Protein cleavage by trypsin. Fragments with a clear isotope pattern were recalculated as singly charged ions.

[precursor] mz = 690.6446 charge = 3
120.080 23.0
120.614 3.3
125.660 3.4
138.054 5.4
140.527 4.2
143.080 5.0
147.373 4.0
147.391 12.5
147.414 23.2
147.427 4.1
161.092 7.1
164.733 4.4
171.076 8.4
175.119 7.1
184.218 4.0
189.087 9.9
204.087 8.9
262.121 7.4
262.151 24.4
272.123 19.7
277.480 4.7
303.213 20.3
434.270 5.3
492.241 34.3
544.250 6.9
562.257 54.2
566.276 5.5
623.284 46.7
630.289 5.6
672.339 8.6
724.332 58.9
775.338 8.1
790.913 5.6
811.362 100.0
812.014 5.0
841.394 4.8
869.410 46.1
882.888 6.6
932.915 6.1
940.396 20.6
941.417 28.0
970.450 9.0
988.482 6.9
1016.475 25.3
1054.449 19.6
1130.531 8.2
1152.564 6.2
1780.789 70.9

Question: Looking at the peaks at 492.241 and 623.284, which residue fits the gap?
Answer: The peaks are 131.043 apart, matching methionine (M) with residue mass 131.040.

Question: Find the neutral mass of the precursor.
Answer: In daltons, 2068.912, from (m/z − 1.00728) × 3.

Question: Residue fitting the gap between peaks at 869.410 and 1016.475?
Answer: gap=147.065; residue=phenylalanine (F); residue mass=147.068

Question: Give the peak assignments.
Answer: 175.119 [y1 +R]; 262.151 [y2 +S]; 492.241 [y4 +TE]; 623.284 [y5 +M]; 724.332 [y6 +T]; 811.362 [y7 +S]; 940.396 [y8 +E]; 1054.449 [y9 +N]; 1780.789 [y15]; 941.417 [y16^2 +T]; 189.087 [b2 +ST]; 869.410 [b8]; 1016.475 [b9 +F]; 1130.531 [b10 +N]; 630.289 [b11^2 +E]; 932.915 [y16-NH3^2]; 171.076 [b2-H2O]; 272.123 [b3-H2O]; 161.092 [a2]; 988.482 [a9]; 262.121 [NF internal]; 120.080 [F immonium]

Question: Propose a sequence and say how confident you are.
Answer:
1. STTPRPDNFNESTMTESR [very strong, 99%]